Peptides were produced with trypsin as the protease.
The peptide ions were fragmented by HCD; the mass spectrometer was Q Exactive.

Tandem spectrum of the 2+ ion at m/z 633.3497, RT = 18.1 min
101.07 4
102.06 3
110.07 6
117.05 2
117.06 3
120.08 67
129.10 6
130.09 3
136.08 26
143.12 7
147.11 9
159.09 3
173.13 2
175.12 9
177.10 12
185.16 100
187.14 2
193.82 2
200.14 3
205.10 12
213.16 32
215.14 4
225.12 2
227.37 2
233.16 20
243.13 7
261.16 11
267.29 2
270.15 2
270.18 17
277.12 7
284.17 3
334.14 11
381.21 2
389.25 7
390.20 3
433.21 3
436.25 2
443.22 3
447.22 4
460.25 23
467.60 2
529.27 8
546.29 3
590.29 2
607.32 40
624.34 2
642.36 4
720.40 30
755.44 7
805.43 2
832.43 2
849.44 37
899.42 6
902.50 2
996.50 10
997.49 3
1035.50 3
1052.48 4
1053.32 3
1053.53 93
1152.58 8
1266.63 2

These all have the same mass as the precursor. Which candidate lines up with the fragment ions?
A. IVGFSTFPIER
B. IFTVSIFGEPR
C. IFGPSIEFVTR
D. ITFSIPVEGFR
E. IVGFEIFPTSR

Answer: E
Matched b and y ions by option: 7 for A, 4 for B, 3 for C, 4 for D and 10 for E.

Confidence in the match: confident, 99%
Fragment annotation: y1 175.12, y4 460.25, y5 607.32, y6 720.40, y7 849.44, y8 996.50, y9 1053.53, b2 213.16, b3 270.18, b5 546.29, y4-NH3 443.22, y5-NH3 590.29, a2 185.16, parent-H2O++ 624.34, GF-CO internal 177.10, GF internal 205.10, EI-CO internal 215.14, EI-H2O internal 225.12, IF-CO internal 233.16, EI internal 243.13, IF internal 261.16, FE internal 277.12, GFE internal 334.14, FEI internal 390.20, VGFE internal 433.21, GFEI internal 447.22, Imm-E 102.06, Imm-F 120.08